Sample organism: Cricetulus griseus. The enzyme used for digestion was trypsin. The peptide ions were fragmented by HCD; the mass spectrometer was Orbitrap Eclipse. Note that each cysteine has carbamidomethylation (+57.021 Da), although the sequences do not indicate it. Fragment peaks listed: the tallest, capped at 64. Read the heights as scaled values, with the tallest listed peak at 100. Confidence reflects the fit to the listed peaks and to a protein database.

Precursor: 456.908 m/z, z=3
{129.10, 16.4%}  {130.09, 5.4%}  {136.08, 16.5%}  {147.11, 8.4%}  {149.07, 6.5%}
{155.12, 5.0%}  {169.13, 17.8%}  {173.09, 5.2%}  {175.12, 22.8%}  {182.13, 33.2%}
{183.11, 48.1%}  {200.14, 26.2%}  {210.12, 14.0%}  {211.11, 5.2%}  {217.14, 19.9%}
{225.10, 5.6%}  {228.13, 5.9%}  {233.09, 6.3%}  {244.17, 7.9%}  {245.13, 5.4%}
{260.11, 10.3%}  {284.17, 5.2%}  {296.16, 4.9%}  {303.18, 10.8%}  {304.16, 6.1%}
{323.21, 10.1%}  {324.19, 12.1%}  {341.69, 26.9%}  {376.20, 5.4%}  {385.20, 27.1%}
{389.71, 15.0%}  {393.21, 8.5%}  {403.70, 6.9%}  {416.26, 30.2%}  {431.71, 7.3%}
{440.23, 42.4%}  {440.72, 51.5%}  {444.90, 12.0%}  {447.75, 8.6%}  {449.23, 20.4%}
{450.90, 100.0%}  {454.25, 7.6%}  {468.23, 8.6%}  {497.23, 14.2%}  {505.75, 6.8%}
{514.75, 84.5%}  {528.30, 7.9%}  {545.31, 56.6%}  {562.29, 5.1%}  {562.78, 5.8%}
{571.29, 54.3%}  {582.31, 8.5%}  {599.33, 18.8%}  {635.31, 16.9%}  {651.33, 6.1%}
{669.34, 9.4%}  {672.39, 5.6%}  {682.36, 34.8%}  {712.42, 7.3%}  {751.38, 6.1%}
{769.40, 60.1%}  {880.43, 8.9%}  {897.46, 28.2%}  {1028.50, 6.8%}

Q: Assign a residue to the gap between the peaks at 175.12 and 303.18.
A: The gap amounts to 128.06; the matching residue is glutamine (Q) at residue mass 128.06.

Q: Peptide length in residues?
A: Length: 11 residues.

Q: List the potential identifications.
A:
1. QVLMQSHELQR (confidence 0.99)

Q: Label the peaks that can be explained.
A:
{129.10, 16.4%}[unassigned]  {130.09, 5.4%}[unassigned]  {136.08, 16.5%}[unassigned]  {147.11, 8.4%}[unassigned]  {149.07, 6.5%}[unassigned]
{155.12, 5.0%}[unassigned]  {169.13, 17.8%}[unassigned]  {173.09, 5.2%}[unassigned]  {175.12, 22.8%}[y1]  {182.13, 33.2%}[unassigned]
{183.11, 48.1%}[unassigned]  {200.14, 26.2%}[a2]  {210.12, 14.0%}[b2-H2O]  {211.11, 5.2%}[b2-NH3]  {217.14, 19.9%}[int LM-CO]
{225.10, 5.6%}[int SH]  {228.13, 5.9%}[b2]  {233.09, 6.3%}[unassigned]  {244.17, 7.9%}[unassigned]  {245.13, 5.4%}[int LM]
{260.11, 10.3%}[int MQ]  {284.17, 5.2%}[unassigned]  {296.16, 4.9%}[unassigned]  {303.18, 10.8%}[y2]  {304.16, 6.1%}[unassigned]
{323.21, 10.1%}[b3-H2O]  {324.19, 12.1%}[b3-NH3]  {341.69, 26.9%}[y5^2]  {376.20, 5.4%}[y6-H2O^2]  {385.20, 27.1%}[y6^2]
{389.71, 15.0%}[unassigned]  {393.21, 8.5%}[unassigned]  {403.70, 6.9%}[b7-H2O^2]  {416.26, 30.2%}[y3]  {431.71, 7.3%}[unassigned]
{440.23, 42.4%}[y7-H2O^2]  {440.72, 51.5%}[y7-NH3^2]  {444.90, 12.0%}[unassigned]  {447.75, 8.6%}[unassigned]  {449.23, 20.4%}[y7^2]
{450.90, 100.0%}[prec-H2O^3]  {454.25, 7.6%}[b4-H2O]  {468.23, 8.6%}[b8-H2O^2]  {497.23, 14.2%}[unassigned]  {505.75, 6.8%}[y8-H2O^2]
{514.75, 84.5%}[y8^2]  {528.30, 7.9%}[unassigned]  {545.31, 56.6%}[y4]  {562.29, 5.1%}[y9-H2O^2]  {562.78, 5.8%}[y9-NH3^2]
{571.29, 54.3%}[y9^2]  {582.31, 8.5%}[b5-H2O]  {599.33, 18.8%}[unassigned]  {635.31, 16.9%}[unassigned]  {651.33, 6.1%}[unassigned]
{669.34, 9.4%}[b6-H2O]  {672.39, 5.6%}[unassigned]  {682.36, 34.8%}[y5]  {712.42, 7.3%}[unassigned]  {751.38, 6.1%}[y6-H2O]
{769.40, 60.1%}[y6]  {880.43, 8.9%}[y7-NH3]  {897.46, 28.2%}[y7]  {1028.50, 6.8%}[y8]

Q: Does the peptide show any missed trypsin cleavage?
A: There are none.